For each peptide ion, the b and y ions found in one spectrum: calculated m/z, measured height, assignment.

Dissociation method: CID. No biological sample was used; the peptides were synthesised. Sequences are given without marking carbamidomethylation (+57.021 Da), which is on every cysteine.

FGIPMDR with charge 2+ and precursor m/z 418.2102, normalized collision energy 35
175.119  1 <y1>
205.097  7 <b2>
259.623  4 <y4 2+>
290.146  5 <y2>
316.165  6 <y5 2+>
318.181  31 <b3>
421.186  1 <y3>
518.239  100 <y4>
546.274  1 <b5>
631.323  3 <y5>
661.301  1 <b6>
688.345  1 <y6>

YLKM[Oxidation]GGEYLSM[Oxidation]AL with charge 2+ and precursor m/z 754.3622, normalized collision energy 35
277.155  8 <b2>
350.174  12 <y3>
398.189  1 <b7 2+>
405.250  5 <b3>
437.206  32 <y4>
479.721  1 <b8 2+>
536.263  6 <b9 2+>
550.291  26 <y5>
552.285  12 <b4>
579.779  4 <b10 2+>
609.307  8 <b5>
616.289  21 <y11 2+>
653.296  31 <b11 2+>
666.328  13 <b6>
672.831  9 <y12 2+>
688.815  100 <b12 2+>
713.354  49 <y6>
795.371  48 <b7>
842.396  3 <y7>
899.418  5 <y8>
956.439  11 <y9>
958.434  31 <b8>
1071.518  87 <b9>
1103.475  21 <y10>
1158.550  20 <b10>
1231.570  39 <y11>
1305.585  7 <b11>
1376.622  1 <b12>

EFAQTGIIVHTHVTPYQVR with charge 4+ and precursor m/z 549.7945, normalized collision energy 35
175.119  2 <y1>
274.187  4 <y2>
277.118  3 <b2>
283.158  1 <y4 2+>
331.685  100 <y5 2+>
333.851  1 <y8 3+>
348.155  4 <b3>
367.533  1 <y9 3+>
382.208  12 <y6 2+>
402.246  12 <y3>
413.219  4 <y10 3+>
431.743  5 <y7 2+>
445.567  1 <b12 3+>
446.242  4 <y11 3+>
476.214  1 <b4>
500.272  27 <y8 2+>
512.272  12 <b14 3+>
548.793  1 <b10 2+>
565.309  4 <y4>
598.977  3 <b16 3+>
599.317  3 <b11 2+>
619.325  13 <y10 2+>
634.283  1 <b6>
662.362  66 <y5>
667.846  4 <b12 2+>
668.860  17 <y11 2+>
674.686  2 <b18 3+>
725.402  25 <y12 2+>
747.367  2 <b7>
763.410  10 <y6>
767.904  15 <b14 2+>
781.944  5 <y13 2+>
810.454  6 <y14 2+>
816.431  1 <b15 2+>
860.978  5 <y15 2+>
862.478  4 <y7>
897.962  1 <b16 2+>
959.520  1 <b9>
961.992  1 <b17 2+>
999.537  1 <y8>
1011.526  1 <b18 2+>
1096.579  1 <b10>
1100.585  1 <y9>
1237.644  1 <y10>

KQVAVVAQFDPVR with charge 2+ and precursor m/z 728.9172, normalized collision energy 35
257.161  3 <b2>
274.187  1 <y2>
313.205  1 <b6 2+>
356.229  7 <b3>
371.240  43 <y3>
381.201  4 <y6 2+>
427.266  5 <b4>
466.253  2 <y8 2+>
486.267  7 <y4>
486.287  7 <b9 2+>
526.335  14 <b5>
551.306  3 <y10 2+>
592.327  1 <b11 2+>
625.403  16 <b6>
633.336  12 <y5>
664.870  16 <y12 2+>
696.440  100 <b7>
761.394  13 <y6>
824.499  6 <b8>
832.431  39 <y7>
931.500  38 <y8>
971.567  6 <b9>
1030.568  18 <y9>
1086.594  47 <b10>
1101.605  23 <y10>
1183.647  2 <b11>
1200.674  27 <y11>
1282.715  8 <b12>
1328.732  13 <y12>

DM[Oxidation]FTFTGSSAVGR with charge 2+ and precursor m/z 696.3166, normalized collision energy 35
232.140  21 <y2>
263.070  18 <b2>
317.169  1 <y7 2+>
331.209  13 <y3>
402.246  17 <y4>
410.138  17 <b3>
441.227  1 <y9 2+>
489.278  23 <y5>
511.186  26 <b4>
565.285  8 <y11 2+>
576.310  24 <y6>
633.331  72 <y7>
638.803  6 <y12 2+>
658.254  15 <b5>
734.379  100 <y8>
759.302  24 <b6>
816.323  7 <b7>
881.448  75 <y9>
903.355  9 <b8>
982.495  45 <y10>
990.387  5 <b9>
1061.424  7 <b10>
1129.564  46 <y11>
1160.493  22 <b11>
1217.514  3 <b12>

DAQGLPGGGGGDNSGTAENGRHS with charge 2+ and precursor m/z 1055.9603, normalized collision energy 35
315.130  1 <b3>
372.151  3 <b4>
399.210  1 <y3>
456.231  2 <y4>
485.235  3 <b5>
565.253  1 <y11 2+>
570.274  6 <y5>
582.288  1 <b6>
622.766  1 <y12 2+>
639.310  1 <b7>
651.277  1 <y13 2+>
696.331  1 <b8>
699.317  4 <y6>
708.298  1 <y15 2+>
736.809  3 <y16 2+>
753.353  1 <b9>
765.320  1 <y17 2+>
770.354  6 <y7>
810.374  1 <b10>
813.846  52 <y18 2+>
867.396  1 <b11>
870.388  5 <y19 2+>
871.402  3 <y8>
898.899  11 <y20 2+>
928.423  5 <y9>
934.910  1 <b21 2+>
962.928  2 <y21 2+>
982.422  3 <b12>
998.447  100 <y22 2+>
1003.439  9 <b22 2+>
1015.455  6 <y10>
1096.465  1 <b13>
1129.498  19 <y11>
1183.497  1 <b14>
1240.519  1 <b15>
1244.525  1 <y12>
1301.547  2 <y13>
1341.567  1 <b16>
1358.568  3 <y14>
1412.604  1 <b17>
1415.589  3 <y15>
1472.611  3 <y16>
1529.632  3 <y17>
1541.646  2 <b18>
1626.685  36 <y18>
1655.689  1 <b19>
1712.711  1 <b20>
1739.769  1 <y19>
1796.791  1 <y20>
1868.812  2 <b21>

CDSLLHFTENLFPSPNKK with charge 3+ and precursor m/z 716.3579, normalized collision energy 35
275.208  1 <y2>
276.065  3 <b2>
287.171  1 <y5 2+>
335.698  6 <y6 2+>
363.097  2 <b3>
389.251  1 <y3>
409.232  7 <y7 2+>
437.200  1 <b7 2+>
465.774  1 <y8 2+>
476.181  2 <b4>
486.303  5 <y4>
487.724  3 <b8 2+>
522.795  4 <y9 2+>
552.245  2 <b9 2+>
573.336  5 <y5>
587.317  5 <y10 2+>
589.265  2 <b5>
609.266  22 <b10 2+>
637.841  1 <y11 2+>
665.808  30 <b11 2+>
670.388  100 <y6>
711.375  1 <y12 2+>
726.324  3 <b6>
739.343  6 <b12 2+>
779.904  16 <y13 2+>
787.869  1 <b13 2+>
817.457  21 <y7>
831.385  1 <b14 2+>
836.446  14 <y14 2+>
873.392  3 <b7>
892.988  4 <y15 2+>
930.541  4 <y8>
936.504  16 <y16 2+>
936.933  16 <b16 2+>
974.440  3 <b8>
994.018  2 <y17 2+>
1000.980  2 <b17 2+>
1044.584  2 <y9>
1103.483  3 <b9>
1173.626  1 <y10>
1217.526  5 <b10>
1274.674  1 <y11>
1330.610  6 <b11>
1421.742  1 <y12>
1477.678  3 <b12>
1661.763  1 <b14>
1671.885  1 <y14>
1872.859  1 <b16>

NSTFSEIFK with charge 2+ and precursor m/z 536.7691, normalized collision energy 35
202.082  41 <b2>
294.181  15 <y2>
303.130  9 <b3>
312.174  1 <y5 2+>
385.708  2 <y6 2+>
407.265  7 <y3>
436.232  8 <y7 2+>
450.198  8 <b4>
479.748  16 <y8 2+>
536.308  1 <y4>
537.230  1 <b5>
623.340  37 <y5>
666.273  3 <b6>
770.408  92 <y6>
779.357  6 <b7>
871.456  100 <y7>
926.425  5 <b8>
958.488  3 <y8>

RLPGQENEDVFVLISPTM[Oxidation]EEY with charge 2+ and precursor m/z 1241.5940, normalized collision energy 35
367.245  1 <b3>
424.267  1 <b4>
440.166  1 <y3>
552.325  1 <b5>
587.202  1 <y4>
643.312  1 <b11 2+>
681.368  1 <b6>
688.249  1 <y5>
749.388  1 <b13 2+>
785.302  25 <y6>
795.411  1 <b7>
805.930  1 <b14 2+>
849.446  1 <b15 2+>
872.334  67 <y7>
897.973  1 <b16 2+>
924.453  3 <b8>
948.497  1 <b17 2+>
985.418  15 <y8>
1022.014  2 <b18 2+>
1039.480  8 <b9>
1086.536  2 <b19 2+>
1098.502  35 <y9>
1138.549  17 <b10>
1197.571  10 <y10>
1285.617  10 <b11>
1344.639  7 <y11>
1384.686  53 <b12>
1443.708  2 <y12>
1497.770  21 <b13>
1558.734  1 <y13>
1610.854  100 <b14>
1687.777  1 <y14>
1697.886  25 <b15>
1794.938  1 <b16>
1895.986  1 <b17>